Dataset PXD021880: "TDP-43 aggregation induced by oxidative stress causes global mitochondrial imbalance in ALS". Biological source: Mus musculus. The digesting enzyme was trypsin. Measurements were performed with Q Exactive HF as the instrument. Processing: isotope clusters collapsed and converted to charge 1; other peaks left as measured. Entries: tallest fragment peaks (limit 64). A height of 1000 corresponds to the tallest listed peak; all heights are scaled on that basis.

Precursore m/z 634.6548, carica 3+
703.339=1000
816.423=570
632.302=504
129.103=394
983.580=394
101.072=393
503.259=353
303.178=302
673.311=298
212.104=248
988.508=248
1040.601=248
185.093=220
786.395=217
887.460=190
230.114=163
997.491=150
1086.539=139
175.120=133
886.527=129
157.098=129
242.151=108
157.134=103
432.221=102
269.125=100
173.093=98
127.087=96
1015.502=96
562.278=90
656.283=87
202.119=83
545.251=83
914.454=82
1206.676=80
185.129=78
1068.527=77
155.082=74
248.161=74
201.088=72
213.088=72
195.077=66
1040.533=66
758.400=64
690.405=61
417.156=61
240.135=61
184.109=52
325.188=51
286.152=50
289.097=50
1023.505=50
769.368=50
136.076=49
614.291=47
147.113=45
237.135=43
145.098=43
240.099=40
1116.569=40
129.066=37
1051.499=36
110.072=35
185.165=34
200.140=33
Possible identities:
#1 KQC[Carbamidomethyl]QQLQTAIAEAEQR (confidence 99%)
PTMs: carbamidomethylation on C3
Elemental formula: C77H132N26O28S
Calculated monoisotopic mass: 1900.9425 Da
Precursor mass error: +0.0 ppm
Backbone bonds with an ion: 12 of 15
Ion assignments: [(101.07, "imm(Q)"), (145.10, "TA-CO internal"), (155.08, "TA-H2O internal"), (157.13, "AI-CO internal"), (173.09, "TA internal"), (175.12, "y1"), (185.13, "AI internal"), (201.09, "AE internal"), (202.12, "QT-CO internal"), (212.10, "QT-H2O internal"), (230.11, "QT internal"), (240.14, "b2-NH3"), (242.15, "QL internal"), (286.15, "y2-NH3"), (289.10, "QC[Carbamidomethyl] internal"), (303.18, "y2"), (417.16, "QC[Carbamidomethyl]Q internal"), (432.22, "y3"), (503.26, "y4"), (545.25, "b4"), (614.29, "y5-H2O"), (632.30, "y5"), (656.28, "b5-NH3"), (673.31, "b5"), (703.34, "y6"), (758.40, "a6"), (769.37, "b6-NH3"), (786.40, "b6"), (816.42, "y7"), (887.46, "y8"), (914.45, "b7"), (988.51, "y9"), (997.49, "b8-H2O"), (1015.50, "b8"), (1068.53, "b9-H2O"), (1086.54, "b9"), (1116.57, "y10")]